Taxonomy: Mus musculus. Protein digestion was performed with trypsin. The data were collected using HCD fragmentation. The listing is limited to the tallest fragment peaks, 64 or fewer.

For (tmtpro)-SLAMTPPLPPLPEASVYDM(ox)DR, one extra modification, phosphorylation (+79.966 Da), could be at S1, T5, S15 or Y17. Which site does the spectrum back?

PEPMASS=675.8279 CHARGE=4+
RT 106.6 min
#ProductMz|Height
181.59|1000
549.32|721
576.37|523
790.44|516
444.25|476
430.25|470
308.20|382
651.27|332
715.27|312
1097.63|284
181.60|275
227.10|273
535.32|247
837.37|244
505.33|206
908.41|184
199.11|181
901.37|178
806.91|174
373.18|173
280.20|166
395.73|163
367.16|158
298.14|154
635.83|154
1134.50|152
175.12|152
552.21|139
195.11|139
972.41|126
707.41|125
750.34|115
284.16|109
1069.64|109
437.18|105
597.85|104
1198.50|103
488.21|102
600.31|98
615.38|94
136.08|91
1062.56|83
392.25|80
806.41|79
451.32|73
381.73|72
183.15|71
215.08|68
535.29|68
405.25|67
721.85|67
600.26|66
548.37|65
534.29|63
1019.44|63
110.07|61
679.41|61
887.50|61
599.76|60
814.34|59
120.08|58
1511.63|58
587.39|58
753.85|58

With the modification on T5 there is a fit to b2 at 505.33, b3 at 576.37 and b4 at 707.41; with it on S1 there is not. T5 fits y7 at 901.37, y8 at 972.41 and y10 at 1198.50; the alternative, S15, fails to. What is seen for y5 at 715.27, y7 at 901.37 and y8 at 972.41 fits T5 and does not fit Y17. The site is T5, that is, (tmtpro)-SLAMT(ph)PPLPPLPEASVYDM(ox)DR.

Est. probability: 0.99
Annotated peaks: immonium Y at 136.08, y1 at 175.12, internal-PEA at 298.14, internal-PPL at 308.20, y3-CH4SO at 373.18, b1 at 392.25, internal-PPLP at 405.25, y3 at 437.18, y4-CH4SO at 488.21, b2 at 505.33, internal-PPLPE at 534.29, a3 at 548.37, y4 at 552.21, b3 at 576.37, y10++ at 599.76, y10++ iso1 at 600.26, internal-PPLPPL at 615.38, y5-CH4SO at 651.27, a4 at 679.41, b4 at 707.41, y5 at 715.27, y6-CH4SO at 750.34, b5-H3PO4 at 790.44, y6 at 814.34, y7-CH4SO at 837.37, b6-H3PO4 at 887.50, y7 at 901.37, y8-CH4SO at 908.41, y8 at 972.41, b8-H3PO4 at 1097.63, y10-CH4SO at 1134.50, y10 at 1198.50